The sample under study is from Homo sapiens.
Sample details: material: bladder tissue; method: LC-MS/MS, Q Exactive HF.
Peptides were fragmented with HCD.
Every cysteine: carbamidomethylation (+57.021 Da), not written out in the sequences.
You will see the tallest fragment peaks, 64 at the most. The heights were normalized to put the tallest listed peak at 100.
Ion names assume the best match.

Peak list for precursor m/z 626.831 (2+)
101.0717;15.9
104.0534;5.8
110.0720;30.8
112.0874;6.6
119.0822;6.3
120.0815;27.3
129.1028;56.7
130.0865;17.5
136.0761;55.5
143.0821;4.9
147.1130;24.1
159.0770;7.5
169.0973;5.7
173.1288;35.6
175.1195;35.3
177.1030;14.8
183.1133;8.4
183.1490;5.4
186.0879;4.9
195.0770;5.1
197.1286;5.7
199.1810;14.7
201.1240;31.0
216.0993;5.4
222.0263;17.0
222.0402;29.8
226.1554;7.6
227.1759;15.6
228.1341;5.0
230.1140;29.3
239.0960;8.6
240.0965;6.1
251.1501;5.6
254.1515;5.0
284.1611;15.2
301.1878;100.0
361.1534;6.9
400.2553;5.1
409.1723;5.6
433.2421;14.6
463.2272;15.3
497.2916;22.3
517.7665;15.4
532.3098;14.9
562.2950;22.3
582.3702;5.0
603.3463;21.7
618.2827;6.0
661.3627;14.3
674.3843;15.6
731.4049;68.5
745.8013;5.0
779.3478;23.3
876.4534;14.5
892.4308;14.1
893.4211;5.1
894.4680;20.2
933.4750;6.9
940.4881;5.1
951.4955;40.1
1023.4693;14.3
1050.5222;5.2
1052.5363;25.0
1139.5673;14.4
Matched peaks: 147.1130 = y1, 433.2421 = y4, 532.3098 = y5, 603.3463 = y6, 674.3843 = y7, 731.4049 = y8, 894.4680 = y9, 951.4955 = y10, 1052.5363 = y11, 1139.5673 = y12, 201.1240 = b2, 129.1028 = y1-H2O, 130.0865 = y1-NH3, 301.1878 = y3-H2O, 876.4534 = y9-H2O, 933.4750 = y10-H2O, 517.7665 = y11-H2O^2+, 183.1133 = b2-H2O, 284.1611 = b3-H2O, 173.1288 = a2, 143.0821 = internal AA, 159.0770 = internal TG, 216.0993 = internal NT, 409.1723 = internal STGY, 136.0761 = immonium Y
Proposed peptide: ISTGYGAAVNTAK
Assignment confidence: 99%
Modifications: none
Formula: C54H89N15O19
Backbone bonds with an ion: 10 of 12
Source protein: Alcohol dehydrogenase class-3 (ADH5, P11766)
Precursor neutral mass: 1251.647 Da
Order taken from the database: N10-A12